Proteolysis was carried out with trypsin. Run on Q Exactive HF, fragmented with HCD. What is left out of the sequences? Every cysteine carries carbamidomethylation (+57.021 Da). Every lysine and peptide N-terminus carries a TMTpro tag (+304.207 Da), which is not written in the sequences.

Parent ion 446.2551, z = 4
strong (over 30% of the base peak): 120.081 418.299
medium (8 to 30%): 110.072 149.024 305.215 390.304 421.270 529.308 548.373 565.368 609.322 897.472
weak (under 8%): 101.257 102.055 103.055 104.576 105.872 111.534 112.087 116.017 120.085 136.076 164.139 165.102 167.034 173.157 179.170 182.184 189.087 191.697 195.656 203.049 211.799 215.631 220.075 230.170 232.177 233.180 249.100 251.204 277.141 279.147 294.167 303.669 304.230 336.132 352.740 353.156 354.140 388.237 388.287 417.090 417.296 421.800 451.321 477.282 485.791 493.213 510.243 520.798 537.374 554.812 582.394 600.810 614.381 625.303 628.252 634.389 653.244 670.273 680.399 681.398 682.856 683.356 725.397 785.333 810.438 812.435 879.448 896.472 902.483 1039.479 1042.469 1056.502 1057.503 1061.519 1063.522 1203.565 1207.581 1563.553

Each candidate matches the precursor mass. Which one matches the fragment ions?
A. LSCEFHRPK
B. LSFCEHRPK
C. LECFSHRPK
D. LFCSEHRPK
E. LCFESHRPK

LFCSEHRPK (D). b and y ions with a match: 6 for A, 8 for B, 6 for C, 12 for D and 8 for E.

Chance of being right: 99%
Assignments: {"Imm-F": 120.081, "b1": 418.299, "cleaved tag": 305.215, "a1": 390.304, "b2": 565.368, "y6^2": 529.308, "y2": 548.373, "y4^2": 421.270, "y7^2": 609.322, "Imm-H": 110.072, "a2": 537.374, "y1": 451.321, "y5^2": 485.791, "internal HR": 294.167, "b3": 725.397, "y8^2 13C": 683.356, "y8^2": 682.856, "y3^2": 352.740, "Imm-R-17": 112.087, "Imm-E": 102.055, "y7-17^2": 600.810, "y6-17^2": 520.798, "b4": 812.435, "internal SEH-18": 336.132, "internal SEHR": 510.243, "y5-17^2": 477.282, "internal SEH": 354.140}